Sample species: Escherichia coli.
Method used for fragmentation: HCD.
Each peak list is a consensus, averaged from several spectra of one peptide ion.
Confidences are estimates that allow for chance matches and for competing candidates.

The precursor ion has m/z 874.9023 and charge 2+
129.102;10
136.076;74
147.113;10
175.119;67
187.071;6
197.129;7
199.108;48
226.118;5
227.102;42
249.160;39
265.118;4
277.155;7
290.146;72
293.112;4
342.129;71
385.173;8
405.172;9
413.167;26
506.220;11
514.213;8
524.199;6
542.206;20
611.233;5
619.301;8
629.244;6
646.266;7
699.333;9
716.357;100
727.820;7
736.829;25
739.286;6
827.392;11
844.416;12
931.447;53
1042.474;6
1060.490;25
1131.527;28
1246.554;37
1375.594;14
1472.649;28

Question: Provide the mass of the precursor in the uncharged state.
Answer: 1747.790 Da [(m/z − 1.00728) × 2].

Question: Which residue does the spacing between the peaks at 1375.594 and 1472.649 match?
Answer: Between the peaks lies a gap of 97.055, matching proline (P), for which the residue mass is 97.053.

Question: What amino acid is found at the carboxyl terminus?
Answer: R (arginine).

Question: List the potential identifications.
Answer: LYPEDAESQPLTDDR
Match confidence: confident, 99%

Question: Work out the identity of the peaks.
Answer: 716.357 (y6), 136.076 (imm(Y)), 290.146 (y2), 342.129 (internal-PED), 175.119 (y1), 931.447 (y8), 199.108 (internal-PE-CO), 227.102 (internal-PE), 249.160 (a2), 1246.554 (y11), 1472.649 (y13), 1131.527 (y10), 413.167 (internal-PEDA), 736.829 (y13 2+), 1060.490 (y9), 542.206 (internal-PEDAE), 1375.594 (y12), 844.416 (y7), 506.220 (y4), 827.392 (y7-NH3), 405.172 (y3), 699.333 (y6-NH3), 619.301 (y5), 727.820 (y13-H2O 2+), 277.155 (b2), 1042.474 (y9-H2O), 629.244 (internal-PEDAES), 187.071 (internal-DA), 226.118 (internal-QP)

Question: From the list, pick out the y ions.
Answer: y1, y2, y3, y4, y5, y6, y7, y8, y9, y10, y11, y12 and y13.

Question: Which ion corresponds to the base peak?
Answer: The identity of the m/z 716.357 peak is y6: the last 6 residues (PLTDDR), charge 1+.

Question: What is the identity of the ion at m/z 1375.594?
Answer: At m/z 1375.594: y12, corresponding to the last 12 residues (EDAESQPLTDDR), charge 1+.